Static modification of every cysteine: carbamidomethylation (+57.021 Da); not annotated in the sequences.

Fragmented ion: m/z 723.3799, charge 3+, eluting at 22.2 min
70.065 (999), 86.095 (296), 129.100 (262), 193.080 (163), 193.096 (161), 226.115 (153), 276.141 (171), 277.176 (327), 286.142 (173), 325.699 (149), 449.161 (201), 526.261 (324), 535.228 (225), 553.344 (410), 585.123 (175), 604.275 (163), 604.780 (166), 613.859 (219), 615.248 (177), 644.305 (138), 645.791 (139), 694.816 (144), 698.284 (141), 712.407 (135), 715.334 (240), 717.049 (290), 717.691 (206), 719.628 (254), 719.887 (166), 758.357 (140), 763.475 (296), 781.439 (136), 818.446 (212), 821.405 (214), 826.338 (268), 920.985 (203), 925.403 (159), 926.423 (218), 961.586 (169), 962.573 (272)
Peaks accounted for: 535.228 [y5]; 698.284 [y6]; 826.338 [y7]; 925.403 [y8]; 604.275 [y11 2+]; 553.344 [b5]; 277.176 [b5 2+]; 325.699 [b6 2+]; 763.475 [b7]; 961.586 [b9]; 645.791 [y12-H2O 2+]; 694.816 [y13-NH3 2+]; 613.859 [b12-NH3 2+]; 717.691 [parent-NH3 3+]; 70.065 [immonium P]; 86.095 [immonium L/I]; 604.780 [y11 2+ iso1]
Plausible peptides:
- RPSVLPLPTPANVQYDGMGR	good
Modifications: none | Elemental formula: C95H154N28O28S | Bonds covered: 8 of 19 | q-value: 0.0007 | Protein's organism: Equus caballus | Neutral mass: 2167.118 Da

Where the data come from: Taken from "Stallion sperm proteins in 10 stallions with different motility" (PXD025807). Sampled organism(s): Equus caballus. Sample conditions: material: spermatozoa; method: reversed-phase UHPLC, positive ESI, Q-TOF, auto MS/MS, label-free. The digesting enzyme was trypsin. Method used for fragmentation: CID.